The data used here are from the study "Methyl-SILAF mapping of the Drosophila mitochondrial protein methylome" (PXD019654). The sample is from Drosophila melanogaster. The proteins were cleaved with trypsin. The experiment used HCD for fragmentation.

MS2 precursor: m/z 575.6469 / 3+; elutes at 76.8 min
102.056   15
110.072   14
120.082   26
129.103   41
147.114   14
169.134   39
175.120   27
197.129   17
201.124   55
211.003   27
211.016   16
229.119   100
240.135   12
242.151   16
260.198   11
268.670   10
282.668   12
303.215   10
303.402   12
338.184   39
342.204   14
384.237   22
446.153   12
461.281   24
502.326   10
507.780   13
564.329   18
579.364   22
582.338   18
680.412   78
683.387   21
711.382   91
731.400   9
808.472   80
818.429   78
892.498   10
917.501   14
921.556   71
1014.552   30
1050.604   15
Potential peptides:
1. IRNPTEPVSNDEIIK, 99%
Modified residues: none | Chemical formula: C74H125N21O26 | Calculated mass: 1723.9105 Da | Error: +4.9 ppm | Share of listed intensity explained: 37% | Bond coverage: 9 of 14 | Precursor neutral mass: 1723.919 Da
Peak identities:
ion	m/z
immonium E	102.056
y1-18	129.103
y1	147.114
y2	260.198
b5-18(2+)	282.668
b3	384.237
internal SNDE	446.153
y4	502.326
y9(2+)	507.780
b5-18	564.329
b5	582.338
a6	683.387
b6	711.382
y6	731.400
y7	818.429
y8	917.501
y9	1014.552